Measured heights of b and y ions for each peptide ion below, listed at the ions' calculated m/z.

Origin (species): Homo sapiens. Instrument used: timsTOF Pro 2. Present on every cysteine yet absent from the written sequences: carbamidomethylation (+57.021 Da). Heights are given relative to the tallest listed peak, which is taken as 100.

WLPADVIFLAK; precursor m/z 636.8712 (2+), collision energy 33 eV
300.171	66	b2
331.234	45	y3
478.302	39	y4
591.386	83	y5
690.455	49	y6
805.482	55	y7
876.519	51	y8
942.508	51	b8
973.572	100	y9

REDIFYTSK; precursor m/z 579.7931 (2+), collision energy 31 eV
234.145	54	y2
335.193	47	y3
401.178	51	b3
498.256	32	y4
514.262	80	b4
645.324	69	y5
661.330	100	b5
758.408	9	y6
824.394	46	b6
873.435	29	y7
925.441	62	b7
1012.473	31	b8

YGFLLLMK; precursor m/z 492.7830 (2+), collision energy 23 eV
221.092	34	b2
278.153	23	y2
368.160	38	b3
391.237	36	y3
481.245	48	b4
504.321	53	y4
594.329	10	b5
617.405	29	y5
707.413	28	b6
764.474	48	y6
821.495	100	y7
838.453	28	b7

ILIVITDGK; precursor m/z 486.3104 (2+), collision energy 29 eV
204.134	48	y2
227.175	38	b2
319.161	81	y3
420.209	32	y4
439.328	59	b4
533.293	68	y5
632.361	50	y6
745.445	100	y7
858.529	64	y8

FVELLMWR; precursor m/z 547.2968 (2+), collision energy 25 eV
247.144	39	b2
361.198	31	y2
376.187	30	b3
489.271	31	b4
492.239	48	y3
602.355	28	b5
605.323	35	y4
718.407	39	y5
847.449	100	y6
919.475	22	b7
946.518	20	y7

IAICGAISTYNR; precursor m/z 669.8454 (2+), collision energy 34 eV
298.213	100	b3
452.225	64	y3
515.265	40	b5
553.273	51	y4
586.302	41	b6
640.305	96	y5
699.386	49	b7
753.389	61	y6
824.426	55	y7
881.448	94	y8
1041.478	49	y9
1154.562	37	y10
1225.599	18	y11

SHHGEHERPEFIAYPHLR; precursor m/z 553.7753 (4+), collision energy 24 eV
343.193	100	y5^2+
522.315	50	y4
672.297	73	b11^2+
685.378	45	y5
728.839	59	b12^2+
756.415	24	y6
764.358	48	b13^2+
764.407	53	y12^2+
814.323	43	b7
897.458	7	y14^2+
925.968	41	y15^2+
994.498	36	y16^2+